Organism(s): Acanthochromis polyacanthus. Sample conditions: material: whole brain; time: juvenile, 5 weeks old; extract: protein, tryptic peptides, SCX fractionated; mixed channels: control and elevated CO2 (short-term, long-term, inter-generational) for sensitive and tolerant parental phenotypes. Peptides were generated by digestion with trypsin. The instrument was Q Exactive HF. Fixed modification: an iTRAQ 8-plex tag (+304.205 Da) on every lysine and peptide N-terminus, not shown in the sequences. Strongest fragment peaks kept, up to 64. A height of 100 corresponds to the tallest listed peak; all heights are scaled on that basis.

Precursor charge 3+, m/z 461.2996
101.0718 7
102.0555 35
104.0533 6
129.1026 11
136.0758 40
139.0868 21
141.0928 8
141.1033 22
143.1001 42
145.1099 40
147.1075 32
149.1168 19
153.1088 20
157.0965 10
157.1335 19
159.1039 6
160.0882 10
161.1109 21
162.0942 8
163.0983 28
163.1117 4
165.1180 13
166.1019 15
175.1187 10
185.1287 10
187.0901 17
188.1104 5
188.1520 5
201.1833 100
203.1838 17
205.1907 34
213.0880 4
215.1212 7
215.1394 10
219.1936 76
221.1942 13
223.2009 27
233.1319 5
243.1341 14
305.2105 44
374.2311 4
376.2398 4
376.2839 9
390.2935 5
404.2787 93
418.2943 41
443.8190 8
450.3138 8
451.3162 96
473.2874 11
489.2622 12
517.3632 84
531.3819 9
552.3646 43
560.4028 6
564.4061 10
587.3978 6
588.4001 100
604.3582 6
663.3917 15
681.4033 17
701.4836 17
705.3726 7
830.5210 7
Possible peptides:
1. VLALETK (75%)
2. VLAIETK (25%)
I/L variants: identical fragment masses.
Neutral mass: 1380.877 Da
Assigned peaks, taking the likeliest candidate: 102.0555 is imm. E, 305.2105 is tag ion, 376.2839 is a1, 404.2787 is b1, 451.3162 is y1, 517.3632 is b2, 552.3646 is y2, 560.4028 is a3, 588.4001 is b3, 663.3917 is y3-H2O, 681.4033 is y3, 701.4836 is b4, 830.5210 is b5